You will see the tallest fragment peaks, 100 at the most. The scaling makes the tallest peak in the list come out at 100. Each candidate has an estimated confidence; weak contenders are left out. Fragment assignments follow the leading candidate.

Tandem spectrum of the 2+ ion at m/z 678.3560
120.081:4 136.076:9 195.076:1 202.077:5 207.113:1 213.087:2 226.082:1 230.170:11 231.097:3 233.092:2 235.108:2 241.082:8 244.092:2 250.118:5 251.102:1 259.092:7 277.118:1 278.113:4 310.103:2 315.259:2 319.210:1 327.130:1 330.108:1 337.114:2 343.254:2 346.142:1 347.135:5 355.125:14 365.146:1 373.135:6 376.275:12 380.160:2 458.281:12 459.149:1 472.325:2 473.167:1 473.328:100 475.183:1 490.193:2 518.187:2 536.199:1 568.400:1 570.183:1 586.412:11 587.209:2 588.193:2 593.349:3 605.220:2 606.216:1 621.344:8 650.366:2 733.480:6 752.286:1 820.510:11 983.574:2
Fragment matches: 376.275 is y1, 473.328 is y2, 586.412 is y3, 733.480 is y4, 820.510 is y5, 983.574 is y6, 259.092 is b2, 373.135 is b3, 536.199 is b4, 568.400 is y3-18, 241.082 is b2-18, 355.125 is b3-18, 518.187 is b4-18, 605.220 is b5-18, 752.286 is b6-18, 231.097 is a2, 207.113 is internal SF-28, 226.082 is internal EN-18, 233.092 is internal YS-18, 235.108 is internal SF, 244.092 is internal EN, 250.118 is internal NY-28, 251.102 is internal YS, 278.113 is internal NY, 347.135 is internal NYS-18, 365.146 is internal NYS, 120.081 is Imm-F, 136.076 is Imm-Y, 230.170 is whole tag
Plausible peptides:
  EENYSFIPK(tmt), firm, 99%
Modified residues: a TMT 6/10/11-plex tag on K9
Explained intensity: 80%
Precursor neutral mass: 1354.697 Da
Order not shown by the fragments: none

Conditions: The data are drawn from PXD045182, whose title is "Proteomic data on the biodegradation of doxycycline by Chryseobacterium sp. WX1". Derived from Chryseobacterium sp. P567. Sample details: strain: WX1; material: cells; time: 24 h; medium: doxycycline degradation medium. Enzyme used for proteolysis: trypsin. Setup: Orbitrap Exploris 480, HCD.